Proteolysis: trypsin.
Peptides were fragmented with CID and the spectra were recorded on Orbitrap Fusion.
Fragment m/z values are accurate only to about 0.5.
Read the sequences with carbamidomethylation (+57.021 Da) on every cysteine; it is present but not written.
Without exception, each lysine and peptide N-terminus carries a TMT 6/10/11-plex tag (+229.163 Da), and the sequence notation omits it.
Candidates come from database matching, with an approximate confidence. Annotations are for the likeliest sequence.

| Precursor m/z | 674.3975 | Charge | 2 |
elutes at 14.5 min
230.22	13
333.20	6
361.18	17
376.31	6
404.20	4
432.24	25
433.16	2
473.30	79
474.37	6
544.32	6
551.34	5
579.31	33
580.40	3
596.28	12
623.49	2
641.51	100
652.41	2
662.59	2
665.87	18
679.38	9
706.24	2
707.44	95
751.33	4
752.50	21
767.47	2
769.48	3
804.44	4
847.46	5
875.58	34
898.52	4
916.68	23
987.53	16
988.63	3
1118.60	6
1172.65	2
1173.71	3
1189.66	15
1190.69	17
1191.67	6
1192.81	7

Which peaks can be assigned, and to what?
376.31 [y1 +K], 473.30 [y2 +P], 544.32 [y3 +A], 641.51 [y4 +P], 769.48 [y5 +Q], 916.68 [y6 +F], 987.53 [y7 +A], 361.18 [b1 +M], 432.24 [b2 +A], 579.31 [b3 +F], 707.44 [b4 +Q], 804.44 [b5 +P], 875.58 [b6 +A], 623.49 [y4-H2O], 752.50 [y5-NH3], 898.52 [y6-H2O], 333.20 [a1], 404.20 [a2], 551.34 [a3], 679.38 [a4], 847.46 [a6], 433.16 [b2 13C], 474.37 [y2 13C], 580.40 [b3 13C], 988.63 [y7 13C]

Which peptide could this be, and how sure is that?
MAFQPAPK, probability 99%